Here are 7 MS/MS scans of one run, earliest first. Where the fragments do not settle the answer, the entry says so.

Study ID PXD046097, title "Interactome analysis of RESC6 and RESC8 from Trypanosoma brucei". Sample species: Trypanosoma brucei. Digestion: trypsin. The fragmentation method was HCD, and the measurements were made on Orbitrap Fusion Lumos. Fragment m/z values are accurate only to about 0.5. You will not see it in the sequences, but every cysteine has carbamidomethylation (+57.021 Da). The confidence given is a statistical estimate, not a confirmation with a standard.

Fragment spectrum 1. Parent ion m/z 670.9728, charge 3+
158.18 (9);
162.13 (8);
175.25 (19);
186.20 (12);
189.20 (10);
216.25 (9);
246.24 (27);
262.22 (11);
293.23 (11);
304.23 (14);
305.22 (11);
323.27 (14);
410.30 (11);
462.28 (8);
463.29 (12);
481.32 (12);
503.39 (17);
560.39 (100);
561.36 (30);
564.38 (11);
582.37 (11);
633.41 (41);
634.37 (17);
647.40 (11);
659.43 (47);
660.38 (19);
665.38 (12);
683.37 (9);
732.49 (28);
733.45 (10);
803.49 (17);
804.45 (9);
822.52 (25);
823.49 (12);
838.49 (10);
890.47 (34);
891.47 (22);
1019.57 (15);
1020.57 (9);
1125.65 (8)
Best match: SSAGAEGGVTSSQPWLCCR isolated at M+1, outside chance, 35%
Labelled peaks: y1-NH3+ or b2-NH3+ at 158.18, y1+ at 175.25, b3+ at 246.24, b6+ at 503.39, b7+ or b13++ at 560.39, b17++ at 838.49, y6+ at 891.47, y7+ at 1019.57, y7+ iso1 at 1020.57

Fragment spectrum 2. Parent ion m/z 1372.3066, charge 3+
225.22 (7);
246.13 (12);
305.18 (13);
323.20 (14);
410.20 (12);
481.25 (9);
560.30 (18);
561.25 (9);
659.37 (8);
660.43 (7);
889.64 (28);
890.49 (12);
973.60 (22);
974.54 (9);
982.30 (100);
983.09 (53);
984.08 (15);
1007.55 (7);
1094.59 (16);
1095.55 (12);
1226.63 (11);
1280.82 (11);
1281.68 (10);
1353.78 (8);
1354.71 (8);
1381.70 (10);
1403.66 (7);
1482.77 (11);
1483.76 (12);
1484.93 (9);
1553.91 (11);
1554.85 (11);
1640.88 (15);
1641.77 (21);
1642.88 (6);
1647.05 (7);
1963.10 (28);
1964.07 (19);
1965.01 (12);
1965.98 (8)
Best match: TGPLDGDDGDDDEQLVGDGQRSVSNRHEGSNVIM[Oxidation]VVGTR isolated at M+2, outside chance, 30%
Labelled peaks: y36-H2O+++ at 1280.82, y14-NH3+ at 1553.91, y14-NH3+ iso1 at 1554.85

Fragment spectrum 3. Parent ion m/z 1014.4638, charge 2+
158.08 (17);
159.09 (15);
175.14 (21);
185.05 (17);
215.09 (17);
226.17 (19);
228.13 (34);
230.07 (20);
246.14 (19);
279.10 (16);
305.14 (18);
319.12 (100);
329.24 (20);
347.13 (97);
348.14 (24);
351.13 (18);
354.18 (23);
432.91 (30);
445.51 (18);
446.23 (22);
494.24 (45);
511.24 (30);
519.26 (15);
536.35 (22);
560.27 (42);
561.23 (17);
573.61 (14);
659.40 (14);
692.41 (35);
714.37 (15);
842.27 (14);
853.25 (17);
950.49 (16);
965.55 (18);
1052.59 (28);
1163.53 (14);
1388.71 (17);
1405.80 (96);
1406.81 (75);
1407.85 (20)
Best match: CWFQPQQSSGEGVNQFK isolated at M+1, probable, 90%
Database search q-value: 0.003; Taxon: Trypanosoma brucei; Residues the ladder does not order: C1-W2, P5-Q7, S9-E11, G12-V13, N14-K17
Labelled peaks: a2+ at 319.12, b2-H2O+ at 329.24, b2+ at 347.13, b3+ at 494.24, y4-NH3+ at 519.26, y4+ at 536.35, y6+ at 692.41, y9+ at 965.55, y10+ at 1052.59, y11-NH3+ at 1163.53, y13-NH3+ at 1388.71, y13+ at 1405.80, y13+ iso1 at 1406.81

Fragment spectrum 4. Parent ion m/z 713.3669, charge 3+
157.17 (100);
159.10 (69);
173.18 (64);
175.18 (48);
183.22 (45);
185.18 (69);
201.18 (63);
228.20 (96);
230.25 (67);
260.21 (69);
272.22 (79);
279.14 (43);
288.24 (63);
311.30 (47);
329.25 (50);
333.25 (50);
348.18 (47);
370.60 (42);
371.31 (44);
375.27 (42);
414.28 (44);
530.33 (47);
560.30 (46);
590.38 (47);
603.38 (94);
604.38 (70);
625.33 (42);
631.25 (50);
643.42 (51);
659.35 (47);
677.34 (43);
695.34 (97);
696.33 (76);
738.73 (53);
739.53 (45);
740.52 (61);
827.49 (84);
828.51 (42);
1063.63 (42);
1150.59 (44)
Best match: ALSEIM[Oxidation]HEAQALSHSVELR isolated at M+1, probable, 90%
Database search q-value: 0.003; Taxon: Trypanosoma brucei; Residues the ladder does not order: A1-L2, E4-L12, S15-E17
Labelled peaks: a2+ or y1-H2O+ at 157.17, y1+ at 175.18, b2+ at 185.18, b3+ at 272.22, y2+ at 288.24, y7++ at 414.28, y5+ at 603.38, y6+ at 740.52, y7+ at 827.49, y7+ iso1 at 828.51

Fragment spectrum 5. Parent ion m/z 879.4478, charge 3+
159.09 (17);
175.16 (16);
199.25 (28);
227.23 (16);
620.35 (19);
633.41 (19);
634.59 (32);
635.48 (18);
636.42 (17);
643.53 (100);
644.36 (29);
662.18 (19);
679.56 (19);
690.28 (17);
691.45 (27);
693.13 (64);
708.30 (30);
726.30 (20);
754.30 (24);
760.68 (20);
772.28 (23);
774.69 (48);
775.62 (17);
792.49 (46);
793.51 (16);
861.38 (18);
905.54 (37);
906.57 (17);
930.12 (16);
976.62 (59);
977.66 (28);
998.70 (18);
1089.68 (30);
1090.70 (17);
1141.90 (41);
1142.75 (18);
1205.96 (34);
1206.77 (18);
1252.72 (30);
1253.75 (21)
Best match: ILQSAQHNQQDVYIALTAACTLR with a sodium ion in place of a proton (+21.982 Da) (unlocalised), probable, 90%
Taxon: Trypanosoma brucei
Labelled peaks: y1+ at 175.16, a2+ at 199.25, b2+ at 227.23, y5+ at 620.35, b11-H2O++ at 634.59, b11++ at 643.53, y6+ at 691.45, b12++ at 693.13, b13++ at 774.69, y7+ at 792.49, y7+ iso1 at 793.51, y8+ at 905.54, y8+ iso1 at 906.57, y16++ at 930.12, y9+ at 976.62, y9+ iso1 at 977.66, y17++ at 998.70, y10+ at 1089.68, y10+ iso1 at 1090.70, y20++ at 1141.90, y21++ at 1205.96, y11+ at 1252.72, y11+ iso1 at 1253.75

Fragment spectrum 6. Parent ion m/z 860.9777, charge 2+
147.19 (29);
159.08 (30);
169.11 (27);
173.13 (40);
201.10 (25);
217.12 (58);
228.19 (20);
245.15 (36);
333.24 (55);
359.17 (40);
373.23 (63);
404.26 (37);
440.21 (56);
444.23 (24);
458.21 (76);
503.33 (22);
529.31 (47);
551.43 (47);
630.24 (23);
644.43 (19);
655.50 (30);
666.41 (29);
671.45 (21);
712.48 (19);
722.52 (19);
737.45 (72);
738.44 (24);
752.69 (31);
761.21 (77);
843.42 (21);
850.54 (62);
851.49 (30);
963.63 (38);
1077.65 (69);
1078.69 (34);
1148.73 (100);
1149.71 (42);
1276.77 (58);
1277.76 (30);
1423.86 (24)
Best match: ISPFQANLIADTFRK, secure, 99%
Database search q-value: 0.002; Taxon: Trypanosoma brucei; Termini: one end was not made by the enzyme; Residues the ladder does not order: I1-S2, T12-R14
Labelled peaks: y1+ at 147.19, a2+ at 173.13, b2+ at 201.10, y4+ at 551.43, b6+ at 644.43, y5+ at 666.41, y12++ at 712.48, y6+ at 737.45, y6+ iso1 at 738.44, y13++ at 761.21, y7+ at 850.54, y7+ iso1 at 851.49, y8+ at 963.63, y9+ at 1077.65, y9+ iso1 at 1078.69, y10+ at 1148.73, y10+ iso1 at 1149.71, y11+ at 1276.77, y11+ iso1 at 1277.76, y12+ at 1423.86

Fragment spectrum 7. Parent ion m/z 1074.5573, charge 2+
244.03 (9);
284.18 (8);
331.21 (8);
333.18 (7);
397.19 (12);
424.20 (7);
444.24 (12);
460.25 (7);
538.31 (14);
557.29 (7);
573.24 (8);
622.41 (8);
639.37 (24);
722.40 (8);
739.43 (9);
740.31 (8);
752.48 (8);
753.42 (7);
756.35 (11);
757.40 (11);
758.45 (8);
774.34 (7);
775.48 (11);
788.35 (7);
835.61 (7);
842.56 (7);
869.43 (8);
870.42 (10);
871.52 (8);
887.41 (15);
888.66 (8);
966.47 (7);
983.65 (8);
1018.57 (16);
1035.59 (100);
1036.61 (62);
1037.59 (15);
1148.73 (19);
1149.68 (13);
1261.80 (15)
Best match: LSNEQ[Deamidated]SNLLIPWLTNYNK, uncertain, 60% or LSN[Deamidated]EQSNLLIPWLTNYNK, outside chance, 30% or LSNEQSN[Deamidated]LLIPWLTNYNK, outside chance, 10%
Taxon: Trypanosoma brucei
Labelled peaks for the leading candidate: y3+ at 424.20, b4+ at 444.24, y4+ at 538.31, b5+ at 573.24, y5+ at 639.37, y6+ at 752.48, b7-H2O+ at 756.35, b7-NH3+ at 757.40, b7+ at 774.34, y13++ at 788.35, b8-H2O+ at 869.43, b8-NH3+ at 870.42, b8+ at 887.41, b9-NH3+ at 983.65, y8+ at 1035.59, y8+ iso1 at 1036.61, y9+ at 1148.73, y9+ iso1 at 1149.68, y10+ at 1261.80